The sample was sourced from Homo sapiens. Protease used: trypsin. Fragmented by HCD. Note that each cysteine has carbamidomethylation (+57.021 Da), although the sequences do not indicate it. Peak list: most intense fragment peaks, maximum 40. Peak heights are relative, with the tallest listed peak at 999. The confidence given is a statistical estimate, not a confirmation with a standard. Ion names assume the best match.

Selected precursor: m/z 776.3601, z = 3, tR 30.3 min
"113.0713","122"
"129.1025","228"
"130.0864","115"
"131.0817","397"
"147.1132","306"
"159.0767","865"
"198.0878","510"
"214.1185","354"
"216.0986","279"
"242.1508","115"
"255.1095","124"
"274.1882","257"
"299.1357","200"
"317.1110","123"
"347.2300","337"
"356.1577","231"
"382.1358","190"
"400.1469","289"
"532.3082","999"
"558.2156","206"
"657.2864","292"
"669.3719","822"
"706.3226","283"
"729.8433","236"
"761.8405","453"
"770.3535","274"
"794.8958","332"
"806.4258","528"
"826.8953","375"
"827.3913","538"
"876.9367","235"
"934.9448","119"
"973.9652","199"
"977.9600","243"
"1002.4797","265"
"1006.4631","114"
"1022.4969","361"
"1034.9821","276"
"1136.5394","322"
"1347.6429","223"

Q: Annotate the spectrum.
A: 147.1132: y1 +K, 347.2300: y3 +SI, 532.3082: y5 +GQ, 669.3719: y6 +H, 806.4258: y7 +H, 1022.4969: y9 +SE, 1136.5394: y10 +N, 706.3226: y12++ +M[Oxidation]Q, 770.3535: y13++ +Q, 826.8953: y14++ +L, 159.0767: b2 +TG, 129.1025: y1-H2O, 130.0864: y1-NH3, 1347.6429: y12-CH4SO, 761.8405: y13-NH3++, 794.8958: y14-CH4SO++, 299.1357: b4-H2O, 356.1577: b5-H2O, 558.2156: b7-H2O, 657.2864: b8-H2O, 131.0817: a2, 198.0878: QS-H2O internal, 216.0986: QS internal, 242.1508: LQ internal, 317.1110: GGSD internal, 827.3913: y14++ isotope

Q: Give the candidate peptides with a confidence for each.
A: TGTGGSDVLQM[Oxidation]QNSEHHGQSIK (secure)

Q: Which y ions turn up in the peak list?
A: y1, y3, y5, y6, y7, y9, y10, y12, y13 and y14.

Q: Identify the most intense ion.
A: Peak m/z 532.3082 -> y5: the last 5 residues (GQSIK), charge 1+.